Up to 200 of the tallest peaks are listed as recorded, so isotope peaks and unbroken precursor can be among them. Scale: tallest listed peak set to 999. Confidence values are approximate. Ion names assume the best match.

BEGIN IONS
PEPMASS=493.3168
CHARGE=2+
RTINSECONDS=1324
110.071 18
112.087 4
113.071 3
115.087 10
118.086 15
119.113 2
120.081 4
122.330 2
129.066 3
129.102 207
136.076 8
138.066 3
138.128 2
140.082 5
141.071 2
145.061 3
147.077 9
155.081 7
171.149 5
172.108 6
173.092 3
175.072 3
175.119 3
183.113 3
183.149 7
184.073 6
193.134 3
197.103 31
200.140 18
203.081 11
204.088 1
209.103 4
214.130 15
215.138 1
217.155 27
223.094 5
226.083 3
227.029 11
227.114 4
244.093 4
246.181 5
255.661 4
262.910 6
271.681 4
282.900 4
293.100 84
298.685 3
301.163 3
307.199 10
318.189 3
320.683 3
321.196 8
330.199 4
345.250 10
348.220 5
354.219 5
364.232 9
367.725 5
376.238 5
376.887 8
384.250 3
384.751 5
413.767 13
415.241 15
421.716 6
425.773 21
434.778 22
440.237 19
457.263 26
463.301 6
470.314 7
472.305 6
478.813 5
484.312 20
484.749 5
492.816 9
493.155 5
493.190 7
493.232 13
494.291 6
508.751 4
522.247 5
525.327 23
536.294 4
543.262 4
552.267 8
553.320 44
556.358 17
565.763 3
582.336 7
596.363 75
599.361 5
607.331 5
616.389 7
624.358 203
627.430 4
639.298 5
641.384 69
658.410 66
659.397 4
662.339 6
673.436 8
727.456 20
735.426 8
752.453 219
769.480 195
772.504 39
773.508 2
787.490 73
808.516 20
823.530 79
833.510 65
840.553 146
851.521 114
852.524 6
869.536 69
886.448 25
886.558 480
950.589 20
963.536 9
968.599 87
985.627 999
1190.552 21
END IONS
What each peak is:
985.63: precursor
752.45: b7-NH3
624.36: b6-NH3
769.48: b7
851.52: b8-NH3
641.38: b6
553.32: b5-NH3
772.50: y7
197.10: b2-NH3
217.16: y2
457.26: b4
434.78: b8^2
425.77: b8-H2O^2
484.31: precursor-H2O^2
440.24: b4-NH3
214.13: b2
118.09: y1
345.25: y3
321.20: b6^2
852.52: b8-NH3 iso1
376.24: b7-H2O^2
112.09: imm R-NH3
301.16: b3
773.51: y7 iso1
Possible identities:
* GRSRLAKVV: high
Molecular formula: C42H80N16O11
Monoisotopic mass: 984.6192 Da
Intensity explained: 51%
Backbone bonds with an ion: 6 of 8
Order not fixed by the main ion series: G1-R2, L5-A6

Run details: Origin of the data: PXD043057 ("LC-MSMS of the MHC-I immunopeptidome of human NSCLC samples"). The sample is from Homo sapiens. Protease digestion: not performed. Acquisition instrument: orbitrap.